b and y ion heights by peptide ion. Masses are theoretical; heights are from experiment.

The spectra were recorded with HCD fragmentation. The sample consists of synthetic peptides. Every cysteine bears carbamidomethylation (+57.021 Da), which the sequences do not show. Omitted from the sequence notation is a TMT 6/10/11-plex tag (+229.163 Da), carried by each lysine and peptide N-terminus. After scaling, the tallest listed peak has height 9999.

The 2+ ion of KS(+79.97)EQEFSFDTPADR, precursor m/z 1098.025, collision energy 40
[175.1190,7900] [y1], [290.1459,500] [y2], [458.2358,2800] [y4], [559.2834,9999] [y5], [587.4281,2500] [b1]
[674.3104,300] [y6], [821.3788,500] [y7], [908.4108,400] [y8], [1055.4792,800] [y9], [1312.5804,400] [y11]
[1441.6230,300] [y12]

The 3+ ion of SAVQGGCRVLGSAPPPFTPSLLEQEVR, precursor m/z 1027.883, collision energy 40
[175.1190,7553] [y1], [274.1874,5888] [y2], [317.2022,3667] [b1], [388.2393,5444] [b2], [403.2299,778] [y3]
[487.3078,4777] [b3], [523.2742,2556] [b8^2], [531.2885,4111] [y4], [535.7957,666] [y9^2], [572.8083,666] [b9^2]
[586.3195,333] [y10^2], [615.3663,4555] [b4], [629.3504,778] [b10^2], [657.8611,1666] [b11^2], [660.3311,1444] [y5]
[672.3878,1888] [b5], [701.3771,7890] [b12^2], [708.3801,778] [y12^2], [729.4092,1999] [b6], [736.8957,9223] [b13^2]
[756.9065,2778] [y13^2], [773.4152,1888] [y6], [785.4221,5000] [b14^2], [805.4329,889] [y14^2], [833.9485,1444] [b15^2]
[882.4749,778] [b16^2], [886.4993,1222] [y7], [889.4399,1111] [b7], [956.0090,1000] [b17^2], [973.5313,1666] [y8]
[1006.5329,1333] [b18^2], [1045.5410,666] [b8], [1070.5841,9999] [y9], [1144.6095,444] [b9], [1171.6317,2110] [y10]
[1318.7002,2666] [y11], [1347.7052,333] [y25^2], [1401.7469,1111] [b12], [1415.7529,5444] [y12], [1472.7841,1999] [b13]
[1512.8057,3332] [y13], [1609.8584,2444] [y14], [1680.8955,333] [y15]

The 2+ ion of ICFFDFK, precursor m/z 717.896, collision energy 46
[343.2543,9999] [b1], [376.2757,5800] [y1], [503.2849,9599] [b2], [523.3442,9101] [y2], [638.3711,2099] [y3]
[650.3533,2600] [b3], [785.4395,1600] [y4], [797.4218,900] [b4], [912.4487,3798] [b5], [932.5079,500] [y5]
[1092.5386,500] [y6]